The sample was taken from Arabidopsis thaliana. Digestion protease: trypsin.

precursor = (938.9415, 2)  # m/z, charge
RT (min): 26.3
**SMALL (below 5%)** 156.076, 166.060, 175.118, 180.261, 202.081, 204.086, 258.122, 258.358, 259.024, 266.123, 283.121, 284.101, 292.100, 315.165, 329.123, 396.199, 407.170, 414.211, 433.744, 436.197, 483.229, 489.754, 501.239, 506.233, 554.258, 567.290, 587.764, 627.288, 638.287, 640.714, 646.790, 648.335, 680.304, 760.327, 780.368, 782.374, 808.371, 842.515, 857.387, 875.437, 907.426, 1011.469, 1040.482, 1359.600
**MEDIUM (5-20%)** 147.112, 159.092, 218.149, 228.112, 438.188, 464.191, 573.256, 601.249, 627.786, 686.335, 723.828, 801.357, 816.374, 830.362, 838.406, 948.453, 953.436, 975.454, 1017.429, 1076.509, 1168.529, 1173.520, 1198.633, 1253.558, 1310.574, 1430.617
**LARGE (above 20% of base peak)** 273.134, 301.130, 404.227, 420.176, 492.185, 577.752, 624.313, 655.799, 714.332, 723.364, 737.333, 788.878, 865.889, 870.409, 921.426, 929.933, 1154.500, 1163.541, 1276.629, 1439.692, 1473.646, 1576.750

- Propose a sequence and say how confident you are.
  1. HYHYISTHDVGYWAK: secure

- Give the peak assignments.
  147.112 y1, 218.149 y2, 404.227 y3, 567.290 y4, 624.313 y5, 838.406 y7, 975.454 y8, 1076.509 y9, 1163.541 y10, 1276.629 y11, 1439.692 y12, 1576.750 y13, 788.878 y13++, 870.409 y14++, 301.130 b2, 438.188 b3, 601.249 b4, 714.332 b5, 801.357 b6, 1154.500 b9, 577.752 b9++, 1253.558 b10, 627.288 b10++, 1310.574 b11, 655.799 b11++, 1473.646 b12, 737.333 b12++, 830.362 b13++, 865.889 b14++, 780.368 y13-NH3++, 283.121 b2-H2O, 420.176 b3-H2O, 646.790 b11-H2O++, 273.134 a2, 573.256 a4, 686.335 a5, 929.933 precursor-H2O++, 258.122 int(WA), 407.170 int(GYW), 414.211 int(HYI), 464.191 int(YHY), 159.092 Imm-W

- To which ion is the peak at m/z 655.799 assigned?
  m/z: 655.799 | Ion: b11++ | Description: the first 11 residues (HYHYISTHDVG), charge 2+

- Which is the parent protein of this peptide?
  Probable alpha,alpha-trehalose-phosphate synthase [UDP-forming] 8 (TPS8, Q0WUI9), residues 519 to 533; the same sequence is also encoded elsewhere (other genes: 3).

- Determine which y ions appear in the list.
  y1, y2, y3, y4, y5, y7, y8, y9, y10, y11, y12, y13 and y14.